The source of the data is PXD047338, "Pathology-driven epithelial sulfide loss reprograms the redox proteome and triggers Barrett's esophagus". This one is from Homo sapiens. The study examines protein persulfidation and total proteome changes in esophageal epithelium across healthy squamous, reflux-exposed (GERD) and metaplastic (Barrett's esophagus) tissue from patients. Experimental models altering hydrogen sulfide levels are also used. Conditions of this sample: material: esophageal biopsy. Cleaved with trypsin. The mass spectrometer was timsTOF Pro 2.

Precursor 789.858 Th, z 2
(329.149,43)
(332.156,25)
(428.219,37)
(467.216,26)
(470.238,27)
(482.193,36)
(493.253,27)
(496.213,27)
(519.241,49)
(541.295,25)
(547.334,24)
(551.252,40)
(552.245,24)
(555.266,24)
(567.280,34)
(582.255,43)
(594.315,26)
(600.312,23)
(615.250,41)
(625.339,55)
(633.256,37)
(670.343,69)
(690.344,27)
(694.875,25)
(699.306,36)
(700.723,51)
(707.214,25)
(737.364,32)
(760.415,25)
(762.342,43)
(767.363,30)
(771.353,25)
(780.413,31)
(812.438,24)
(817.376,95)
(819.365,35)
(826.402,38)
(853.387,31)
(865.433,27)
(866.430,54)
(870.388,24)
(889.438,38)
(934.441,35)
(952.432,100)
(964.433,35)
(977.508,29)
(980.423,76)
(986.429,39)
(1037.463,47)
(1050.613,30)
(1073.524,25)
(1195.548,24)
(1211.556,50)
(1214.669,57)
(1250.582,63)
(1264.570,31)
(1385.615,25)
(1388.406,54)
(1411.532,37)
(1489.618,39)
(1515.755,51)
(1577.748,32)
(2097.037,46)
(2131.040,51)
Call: IAQDLEM(+15.99)YGVNYF
Conf.: 99%
Not ruled out: none found
Formula: C72H103N15O23S; Explained intensity: 22%; Cleavages seen: 7 of 12; Observed mass: 1577.701 Da; Termini: one end was not made by the enzyme; Order not fixed by the main ion series: I1-D4, V10-N11, Y12-F13
Assignments: b7 817.376, b8 980.423, b6 670.343, b11 1250.582, b9 1037.463, y5-NH3 582.255, y6 762.342, y2 329.149, b4 428.219, b5 541.295